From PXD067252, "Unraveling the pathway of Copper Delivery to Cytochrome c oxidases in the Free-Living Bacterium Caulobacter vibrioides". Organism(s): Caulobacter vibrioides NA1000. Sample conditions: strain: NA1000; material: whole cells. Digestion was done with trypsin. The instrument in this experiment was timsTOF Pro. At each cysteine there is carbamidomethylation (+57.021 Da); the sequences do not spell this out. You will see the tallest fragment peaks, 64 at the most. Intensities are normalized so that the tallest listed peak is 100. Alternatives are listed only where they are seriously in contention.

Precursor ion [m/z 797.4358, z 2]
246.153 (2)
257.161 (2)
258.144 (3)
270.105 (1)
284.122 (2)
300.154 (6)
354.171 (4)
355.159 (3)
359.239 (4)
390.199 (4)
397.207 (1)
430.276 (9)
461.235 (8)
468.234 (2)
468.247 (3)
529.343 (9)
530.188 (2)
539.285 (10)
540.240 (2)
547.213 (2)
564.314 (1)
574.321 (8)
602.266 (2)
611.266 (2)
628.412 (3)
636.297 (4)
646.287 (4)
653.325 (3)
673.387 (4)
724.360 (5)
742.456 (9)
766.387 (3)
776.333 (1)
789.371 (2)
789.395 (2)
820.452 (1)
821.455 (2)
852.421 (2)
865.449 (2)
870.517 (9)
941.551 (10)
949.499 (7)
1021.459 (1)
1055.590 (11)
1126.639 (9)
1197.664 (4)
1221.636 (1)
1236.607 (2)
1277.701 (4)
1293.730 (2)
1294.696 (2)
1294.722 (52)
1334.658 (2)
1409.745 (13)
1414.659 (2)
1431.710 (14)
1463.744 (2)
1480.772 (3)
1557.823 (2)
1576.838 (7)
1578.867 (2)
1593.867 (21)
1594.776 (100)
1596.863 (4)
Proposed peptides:
1. LADPAANAQNVVALAR (confidence 99%)
Theoretical neutral mass: 1592.8635 Da
Precursor mass error: -4.0 ppm
Bond coverage: 14 of 15
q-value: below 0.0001
Source protein: Glutamine-dependent NAD(+) synthetase (nadE, A0A0H3CE54)
Location: 26-41
Taxon: Caulobacter vibrioides
Marked peaks: y2 at 246.153, int. ADP at 284.122, b3 at 300.154, int. ADPA at 355.159, y3 at 359.239, b4 at 397.207, y4 at 430.276, b5 at 468.247, y5 at 529.343, b6 at 539.285, y6 at 628.412, b7-NH3 at 636.297, b7 at 653.325, b8 at 724.360, y7 at 742.456, b9 at 852.421, y8 at 870.517, y9 at 941.551, y10 at 1055.590, y11 at 1126.639, y12 at 1197.664, y13-NH3 at 1277.701, y13 at 1294.722, y14 at 1409.745, y15-NH3 at 1463.744, y15 at 1480.772, precursor at 1593.867
Probably co-isolated: YPDGNVEFVIADQK, 2+, precursor 797.89. Ions: y3 at 390.199, y4 at 461.235, b5 at 547.213, y5 at 574.321, y6 at 673.387, y7 at 820.452, y8 at 949.499, b9 at 1021.459, y12 at 1334.658, y13 at 1431.710